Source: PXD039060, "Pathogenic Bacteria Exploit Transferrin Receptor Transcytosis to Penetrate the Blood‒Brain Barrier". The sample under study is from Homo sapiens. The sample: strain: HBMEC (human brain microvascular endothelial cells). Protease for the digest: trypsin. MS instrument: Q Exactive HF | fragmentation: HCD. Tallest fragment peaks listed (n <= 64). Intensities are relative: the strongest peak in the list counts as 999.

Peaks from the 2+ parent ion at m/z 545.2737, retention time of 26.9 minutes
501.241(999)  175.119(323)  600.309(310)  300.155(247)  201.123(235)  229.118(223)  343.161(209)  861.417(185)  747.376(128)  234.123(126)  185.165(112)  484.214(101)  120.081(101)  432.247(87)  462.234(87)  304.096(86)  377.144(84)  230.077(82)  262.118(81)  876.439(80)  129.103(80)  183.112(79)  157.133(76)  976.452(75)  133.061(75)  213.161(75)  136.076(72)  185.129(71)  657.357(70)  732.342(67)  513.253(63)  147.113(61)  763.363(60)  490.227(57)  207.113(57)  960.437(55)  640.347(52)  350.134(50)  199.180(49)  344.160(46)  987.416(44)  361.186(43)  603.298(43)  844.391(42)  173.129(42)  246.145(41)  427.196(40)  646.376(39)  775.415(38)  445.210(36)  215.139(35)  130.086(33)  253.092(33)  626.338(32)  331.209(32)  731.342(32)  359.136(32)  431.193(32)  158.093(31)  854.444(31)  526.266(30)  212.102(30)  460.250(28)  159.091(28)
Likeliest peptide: LDNFVPNDR
Reliability: 0.99
PTMs: none
Elemental formula: C47H72N14O16
Share of listed intensity explained: 59%
Source protein: 3-beta-hydroxysteroid-Delta(8),Delta(7)-isomerase (EBP, Q15125)
Protein positions: 18-26
Organism: Homo sapiens
Labelled peaks: 120.08 imm(F), 158.09 y1-NH3, 175.12 y1, 201.12 a2, 212.10 int PN, 229.12 b2, 230.08 int DN, 234.12 int NF-CO, 262.12 int NF, 343.16 b3, 361.19 int NFV, 377.14 int DNF, 462.23 a4, 484.21 y4-NH3, 490.23 b4, 501.24 y4, 600.31 y5, 747.38 y6, 844.39 y7-NH3, 861.42 y7, 976.45 y8